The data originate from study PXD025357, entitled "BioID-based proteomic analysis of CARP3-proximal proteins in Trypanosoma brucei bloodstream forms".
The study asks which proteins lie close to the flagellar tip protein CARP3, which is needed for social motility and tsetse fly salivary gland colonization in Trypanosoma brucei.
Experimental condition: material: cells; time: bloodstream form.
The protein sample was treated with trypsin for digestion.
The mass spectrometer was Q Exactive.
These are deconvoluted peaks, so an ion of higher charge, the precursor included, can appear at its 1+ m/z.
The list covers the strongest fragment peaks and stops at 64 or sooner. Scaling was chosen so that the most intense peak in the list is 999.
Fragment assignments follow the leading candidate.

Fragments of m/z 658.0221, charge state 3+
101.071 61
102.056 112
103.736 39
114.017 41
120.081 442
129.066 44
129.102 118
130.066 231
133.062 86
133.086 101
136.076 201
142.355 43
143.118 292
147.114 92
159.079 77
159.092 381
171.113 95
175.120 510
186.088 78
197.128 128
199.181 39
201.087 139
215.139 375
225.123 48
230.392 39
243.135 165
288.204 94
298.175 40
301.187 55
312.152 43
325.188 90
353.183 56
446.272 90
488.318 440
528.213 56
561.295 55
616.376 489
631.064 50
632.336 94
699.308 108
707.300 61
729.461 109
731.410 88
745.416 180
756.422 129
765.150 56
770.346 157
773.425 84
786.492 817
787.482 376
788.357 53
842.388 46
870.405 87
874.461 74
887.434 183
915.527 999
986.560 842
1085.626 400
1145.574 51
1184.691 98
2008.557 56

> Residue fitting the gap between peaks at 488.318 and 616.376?
That is a gap of 128.058, so it matches glutamine (Q) (residue mass 128.059).

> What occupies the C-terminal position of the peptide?
R = arginine.

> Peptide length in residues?
18 residues.

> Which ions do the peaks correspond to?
{"y1": 175.120, "y2": 288.204, "y4": 488.318, "y5": 616.376, "y6": 729.461, "y7": 786.492, "y8": 915.527, "y9": 986.560, "y10": 1085.626, "y11": 1184.691, "b2": 243.135, "b7": 788.357, "b8": 887.434, "b2-H2O": 225.123, "b3-H2O": 312.152, "b6-H2O": 699.308, "b7-H2O": 770.346, "b8-NH3": 870.405, "a1": 102.056, "a2": 215.139, "int. AV-CO": 143.118, "int. AV": 171.113, "int. AE": 201.087, "immonium Q": 101.071, "immonium W": 159.092}

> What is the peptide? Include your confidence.
ELSSNWAVVAEGIQTVLR (confident, 99%)

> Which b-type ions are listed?
b2, b7 and b8.